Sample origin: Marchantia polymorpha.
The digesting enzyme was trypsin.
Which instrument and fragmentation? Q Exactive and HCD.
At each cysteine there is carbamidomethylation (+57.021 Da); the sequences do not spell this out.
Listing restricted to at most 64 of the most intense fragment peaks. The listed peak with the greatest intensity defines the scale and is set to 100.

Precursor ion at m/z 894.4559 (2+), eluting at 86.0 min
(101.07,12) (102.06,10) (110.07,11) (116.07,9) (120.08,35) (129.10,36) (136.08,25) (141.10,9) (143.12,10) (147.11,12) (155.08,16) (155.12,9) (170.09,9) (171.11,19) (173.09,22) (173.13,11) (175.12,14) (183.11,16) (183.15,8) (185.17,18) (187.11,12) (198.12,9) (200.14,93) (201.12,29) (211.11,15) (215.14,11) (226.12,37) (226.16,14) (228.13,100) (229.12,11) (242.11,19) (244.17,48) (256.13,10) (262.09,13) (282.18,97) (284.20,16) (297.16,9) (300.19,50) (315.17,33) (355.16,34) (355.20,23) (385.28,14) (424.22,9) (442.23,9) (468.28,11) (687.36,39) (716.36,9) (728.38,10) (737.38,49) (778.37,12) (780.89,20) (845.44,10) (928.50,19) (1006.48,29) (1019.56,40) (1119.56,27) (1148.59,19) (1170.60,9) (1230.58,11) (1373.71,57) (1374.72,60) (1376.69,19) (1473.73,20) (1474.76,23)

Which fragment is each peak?
* 102.06 = immonium E
* 120.08 = immonium F
* 129.10 = y1-H2O+
* 147.11 = y1+
* 200.14 = a2+
* 211.11 = b2-NH3+
* 226.16 = y2-H2O+
* 228.13 = b2+
* 242.11 = internal-SPG
* 244.17 = y2+
* 297.16 = b3-H2O+
* 315.17 = b3+
* 355.20 = y3-H2O+
* 468.28 = internal-PGSLL
* 728.38 = y13-H2O++
* 737.38 = y13++
* 778.37 = y6+
* 780.89 = y14++
* 1006.48 = y8+
* 1119.56 = y9+
* 1376.69 = y12+
* 1473.73 = y13+

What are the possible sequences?
1. NISPGSLLLDEEFEPK	99%

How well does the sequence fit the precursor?
Theoretical m/z 894.4567; mass error -0.9 ppm.

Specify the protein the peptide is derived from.
Protein kinase domain-containing protein (AXG93_1629s1070, A0A176WDN2), residues 608 to 623.

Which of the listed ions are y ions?
y1, y2, y6, y8, y9, y12, y13 and y14.